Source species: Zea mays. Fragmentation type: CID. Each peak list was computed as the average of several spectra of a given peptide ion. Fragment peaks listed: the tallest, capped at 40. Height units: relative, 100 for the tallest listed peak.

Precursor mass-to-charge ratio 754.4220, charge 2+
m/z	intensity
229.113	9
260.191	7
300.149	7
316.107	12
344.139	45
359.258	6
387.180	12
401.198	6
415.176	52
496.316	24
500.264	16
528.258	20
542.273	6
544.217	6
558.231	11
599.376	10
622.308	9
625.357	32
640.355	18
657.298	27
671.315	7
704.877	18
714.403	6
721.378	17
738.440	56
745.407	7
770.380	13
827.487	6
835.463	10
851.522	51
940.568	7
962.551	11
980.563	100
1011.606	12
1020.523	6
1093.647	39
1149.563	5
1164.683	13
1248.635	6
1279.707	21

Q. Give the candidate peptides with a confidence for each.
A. {"VEDAIEILEHVLK": "almost certain, 99%"}

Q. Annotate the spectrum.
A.
m/z 260.19: y(2)
m/z 359.26: y(3)
m/z 496.32: y(4)
m/z 625.36: y(5)
m/z 738.44: y(6)
m/z 851.52: y(7)
m/z 980.56: y(8)
m/z 1093.65: y(9)
m/z 1164.68: y(10)
m/z 1279.71: y(11)
m/z 640.36: y(11)^2
m/z 704.88: y(12)^2
m/z 229.11: b(2)
m/z 344.14: b(3)
m/z 415.18: b(4)
m/z 528.26: b(5)
m/z 657.30: b(6)
m/z 770.38: b(7)
m/z 1149.56: b(10)
m/z 1248.64: b(11)
m/z 962.55: y(8)-18
m/z 387.18: a(4)
m/z 500.26: a(5)
m/z 745.41: precursor-18^2
m/z 300.15: int. DAI
m/z 316.11: int. EDA

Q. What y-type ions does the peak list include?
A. y2, y3, y4, y5, y6, y7, y8, y9, y10, y11 and y12.

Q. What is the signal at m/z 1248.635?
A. m/z 1248.635, ion b(11), the first 11 residues (VEDAIEILEHV), charge 1+.